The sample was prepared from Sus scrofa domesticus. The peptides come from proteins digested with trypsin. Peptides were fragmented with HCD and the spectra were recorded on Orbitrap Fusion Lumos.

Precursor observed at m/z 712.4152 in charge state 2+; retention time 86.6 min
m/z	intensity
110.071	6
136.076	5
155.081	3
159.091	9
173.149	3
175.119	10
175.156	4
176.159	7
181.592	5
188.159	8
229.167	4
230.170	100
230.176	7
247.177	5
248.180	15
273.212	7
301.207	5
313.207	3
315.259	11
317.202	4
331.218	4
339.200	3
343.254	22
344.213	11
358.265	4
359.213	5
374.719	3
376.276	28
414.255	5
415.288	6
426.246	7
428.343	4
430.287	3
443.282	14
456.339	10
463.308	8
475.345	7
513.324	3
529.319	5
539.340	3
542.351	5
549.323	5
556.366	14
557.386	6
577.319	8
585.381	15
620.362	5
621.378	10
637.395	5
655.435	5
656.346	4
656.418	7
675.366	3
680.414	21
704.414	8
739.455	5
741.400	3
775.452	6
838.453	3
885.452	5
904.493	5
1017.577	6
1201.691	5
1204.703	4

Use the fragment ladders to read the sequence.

Precursor at m/z 712.4152 and 2+, hence neutral mass 1422.816 Da.

y-ion series, C-terminus onward, starting at 19.018 (water plus a proton):
y1 376.276: +357.258 = K(+229.16)
y2 463.308: +87.032 = S
y4 621.378: +158.070 = possibly A + S, or G + T (order not shown)
MH+ exceeds the last y ion by 802.45, corresponding to unidentified residues

Reading from the N-terminal end, the b series starts at a proton (1.007):
b1 343.254: +342.247 = L/I with the terminal +229.16
b2 456.339: +113.085 = L/I
b3 585.381: +129.042 = E
b4 656.418: +71.037 = A

From b 656.418, y 621.378 and the neutral mass: 147.03 = M(+15.99)

That gives (+229.16)-LLEAM(+15.99)(158.070 Da)SK(+229.16); these steps do not settle the rest. Read L as L or I.

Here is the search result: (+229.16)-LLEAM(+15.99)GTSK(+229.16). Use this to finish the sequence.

158.070: GT, 158.069 by calculation
The whole peptide comes to 1422.816 Da, against 1422.816 measured.

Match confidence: 99%
Assigned peaks:
376.276,y1
463.308,y2
621.378,y4
343.254,b1
456.339,b2
585.381,b3
656.418,b4
358.265,y1-H2O
704.414,y5-CH4SO
775.452,y6-CH4SO
904.493,y7-CH4SO
1017.577,y8-CH4SO
739.455,b5-CH4SO
315.259,a1
428.343,a2
557.386,a3
680.414,p-CH4SO++
230.170,cleaved tag